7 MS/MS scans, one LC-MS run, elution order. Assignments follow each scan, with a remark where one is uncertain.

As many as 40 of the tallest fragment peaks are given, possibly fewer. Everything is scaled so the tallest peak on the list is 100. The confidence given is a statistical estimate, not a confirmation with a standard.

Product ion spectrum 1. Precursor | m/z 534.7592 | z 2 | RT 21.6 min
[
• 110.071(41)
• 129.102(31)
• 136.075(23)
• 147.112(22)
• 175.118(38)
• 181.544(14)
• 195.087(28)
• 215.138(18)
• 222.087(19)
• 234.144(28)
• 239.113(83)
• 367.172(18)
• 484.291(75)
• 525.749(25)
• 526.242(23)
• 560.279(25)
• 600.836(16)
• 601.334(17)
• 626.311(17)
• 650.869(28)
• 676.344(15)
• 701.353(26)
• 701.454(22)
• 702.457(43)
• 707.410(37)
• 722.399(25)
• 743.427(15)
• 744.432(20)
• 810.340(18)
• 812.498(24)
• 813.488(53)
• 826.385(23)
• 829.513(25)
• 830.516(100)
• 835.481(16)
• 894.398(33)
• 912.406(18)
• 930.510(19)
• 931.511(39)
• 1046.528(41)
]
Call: not identified

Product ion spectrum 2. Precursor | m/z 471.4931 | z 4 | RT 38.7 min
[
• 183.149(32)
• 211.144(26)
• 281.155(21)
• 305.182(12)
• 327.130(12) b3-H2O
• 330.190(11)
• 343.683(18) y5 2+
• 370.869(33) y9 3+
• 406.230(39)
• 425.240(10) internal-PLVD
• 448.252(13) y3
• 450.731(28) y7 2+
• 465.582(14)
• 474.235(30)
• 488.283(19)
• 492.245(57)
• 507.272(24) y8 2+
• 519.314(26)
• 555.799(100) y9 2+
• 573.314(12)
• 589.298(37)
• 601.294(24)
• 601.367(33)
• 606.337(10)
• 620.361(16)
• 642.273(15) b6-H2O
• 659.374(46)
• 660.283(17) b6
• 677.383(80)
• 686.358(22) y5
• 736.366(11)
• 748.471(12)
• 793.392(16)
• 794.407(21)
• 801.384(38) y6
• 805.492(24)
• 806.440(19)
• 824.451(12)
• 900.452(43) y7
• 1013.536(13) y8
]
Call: ETNLDSLPLVDTHSK(+58.01)R
Match probability: 40%
Next best: none found

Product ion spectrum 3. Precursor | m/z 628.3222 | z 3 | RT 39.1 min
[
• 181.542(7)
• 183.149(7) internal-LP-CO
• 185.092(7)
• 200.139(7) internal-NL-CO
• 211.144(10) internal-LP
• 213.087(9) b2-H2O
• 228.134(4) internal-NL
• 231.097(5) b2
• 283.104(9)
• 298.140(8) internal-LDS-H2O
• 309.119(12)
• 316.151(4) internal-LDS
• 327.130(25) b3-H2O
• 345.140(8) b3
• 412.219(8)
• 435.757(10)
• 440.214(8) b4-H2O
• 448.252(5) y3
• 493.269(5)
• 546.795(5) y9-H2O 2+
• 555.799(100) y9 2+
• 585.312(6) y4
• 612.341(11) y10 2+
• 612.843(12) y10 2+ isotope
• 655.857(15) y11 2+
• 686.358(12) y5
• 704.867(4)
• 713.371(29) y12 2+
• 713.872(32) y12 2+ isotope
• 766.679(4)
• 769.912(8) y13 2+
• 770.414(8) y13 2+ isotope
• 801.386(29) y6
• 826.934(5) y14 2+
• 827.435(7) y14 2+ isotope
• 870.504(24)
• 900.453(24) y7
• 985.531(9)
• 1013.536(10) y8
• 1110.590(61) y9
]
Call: ETNLDSLPLVDTHSK(+58.01)R
Match probability: 70%
Next best: none found

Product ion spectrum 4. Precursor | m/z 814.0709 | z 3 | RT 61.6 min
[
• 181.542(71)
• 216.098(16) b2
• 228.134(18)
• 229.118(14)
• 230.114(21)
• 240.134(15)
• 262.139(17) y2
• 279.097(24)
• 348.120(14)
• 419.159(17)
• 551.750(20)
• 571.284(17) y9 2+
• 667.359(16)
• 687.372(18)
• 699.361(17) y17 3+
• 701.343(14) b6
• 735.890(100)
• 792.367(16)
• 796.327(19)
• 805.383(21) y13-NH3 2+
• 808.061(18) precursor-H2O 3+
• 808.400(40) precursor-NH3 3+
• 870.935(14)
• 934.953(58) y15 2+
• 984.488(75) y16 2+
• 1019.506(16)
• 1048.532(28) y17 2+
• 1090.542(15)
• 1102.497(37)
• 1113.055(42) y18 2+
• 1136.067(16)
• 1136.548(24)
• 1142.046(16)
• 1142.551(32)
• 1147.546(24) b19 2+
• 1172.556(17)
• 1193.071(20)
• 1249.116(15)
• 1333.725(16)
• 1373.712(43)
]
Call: TNEKVELQELN(+0.98)DRFANYIDK
Match probability: 45%
Next best: TNEKVELQELNDRFAN(+0.98)YIDK, 25%; TNEKVELQ(+0.98)ELNDRFANYIDK, 15%
These differ only in where the modification sits.

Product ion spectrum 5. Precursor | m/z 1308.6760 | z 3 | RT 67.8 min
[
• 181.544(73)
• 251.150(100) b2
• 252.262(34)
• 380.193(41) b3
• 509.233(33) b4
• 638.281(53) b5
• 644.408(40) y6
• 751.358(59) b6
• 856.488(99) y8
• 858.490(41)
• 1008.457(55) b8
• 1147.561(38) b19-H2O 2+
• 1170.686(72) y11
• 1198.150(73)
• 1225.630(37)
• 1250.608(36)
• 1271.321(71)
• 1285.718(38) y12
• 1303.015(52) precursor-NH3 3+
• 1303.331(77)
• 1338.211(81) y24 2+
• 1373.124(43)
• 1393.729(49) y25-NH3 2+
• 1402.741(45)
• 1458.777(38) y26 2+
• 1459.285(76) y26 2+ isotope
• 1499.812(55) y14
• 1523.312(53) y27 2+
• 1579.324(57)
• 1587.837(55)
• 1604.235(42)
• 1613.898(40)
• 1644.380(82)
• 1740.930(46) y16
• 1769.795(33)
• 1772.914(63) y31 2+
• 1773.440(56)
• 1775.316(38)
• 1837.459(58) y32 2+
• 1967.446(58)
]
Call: LHEEEIQELQAQIQ(+0.98)EQHVQIDVDVSKPDLTAALR
Match probability: 25%
Next best: LHEEEIQELQAQIQEQ(+0.98)HVQIDVDVSKPDLTAALR, 20%; LHEEEIQELQAQ(+0.98)IQEQHVQIDVDVSKPDLTAALR, 15%; LHEEEIQELQ(+0.98)AQIQEQHVQIDVDVSKPDLTAALR, 15%
These differ only in where the modification sits.

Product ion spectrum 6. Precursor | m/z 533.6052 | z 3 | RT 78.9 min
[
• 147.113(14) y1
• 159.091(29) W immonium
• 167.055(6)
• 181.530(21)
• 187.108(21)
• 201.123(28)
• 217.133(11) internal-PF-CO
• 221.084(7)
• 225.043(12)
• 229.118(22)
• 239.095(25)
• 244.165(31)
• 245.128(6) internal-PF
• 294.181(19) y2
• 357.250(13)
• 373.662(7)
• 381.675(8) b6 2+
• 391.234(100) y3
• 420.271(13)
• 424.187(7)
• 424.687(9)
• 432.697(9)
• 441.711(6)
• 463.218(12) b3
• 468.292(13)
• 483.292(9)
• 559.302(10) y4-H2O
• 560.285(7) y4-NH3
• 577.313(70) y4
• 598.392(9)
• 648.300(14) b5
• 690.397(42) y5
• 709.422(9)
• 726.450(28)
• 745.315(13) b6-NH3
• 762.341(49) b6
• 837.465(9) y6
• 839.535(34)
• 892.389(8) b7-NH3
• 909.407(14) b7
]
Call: FK(+58.01)EANNFLWPFK
Match probability: 70%
Next best: none found

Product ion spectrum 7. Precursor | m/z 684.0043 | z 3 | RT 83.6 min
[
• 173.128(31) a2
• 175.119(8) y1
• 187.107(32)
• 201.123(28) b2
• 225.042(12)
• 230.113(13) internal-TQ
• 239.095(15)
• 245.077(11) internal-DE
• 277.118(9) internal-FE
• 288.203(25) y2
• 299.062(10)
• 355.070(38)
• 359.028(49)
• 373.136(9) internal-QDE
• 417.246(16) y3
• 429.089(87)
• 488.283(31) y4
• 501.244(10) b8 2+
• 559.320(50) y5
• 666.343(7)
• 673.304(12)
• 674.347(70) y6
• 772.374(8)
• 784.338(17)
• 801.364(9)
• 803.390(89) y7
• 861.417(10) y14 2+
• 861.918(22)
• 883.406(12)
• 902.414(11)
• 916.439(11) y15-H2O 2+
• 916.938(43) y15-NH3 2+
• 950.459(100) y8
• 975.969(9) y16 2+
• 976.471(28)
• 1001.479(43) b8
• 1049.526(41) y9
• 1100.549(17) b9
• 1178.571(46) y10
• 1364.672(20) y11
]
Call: VTQDELK(+58.01)EVFEDAAEIR
Match probability: 75%
Next best: none found

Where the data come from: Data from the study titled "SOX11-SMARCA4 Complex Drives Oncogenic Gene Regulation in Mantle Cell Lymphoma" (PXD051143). The material is from Homo sapiens. Experimental condition: strain: JVM2; material: nuclear protein extract; genotype: BioID2 only (control); treatment: doxycycline 0.1 ug/mL and biotin 50 uM; time: 24 h; extract: streptavidin pull-down of biotinylated proteins. Digest: trypsin. Fragment spectra were generated by HCD and measured on Orbitrap Fusion Lumos.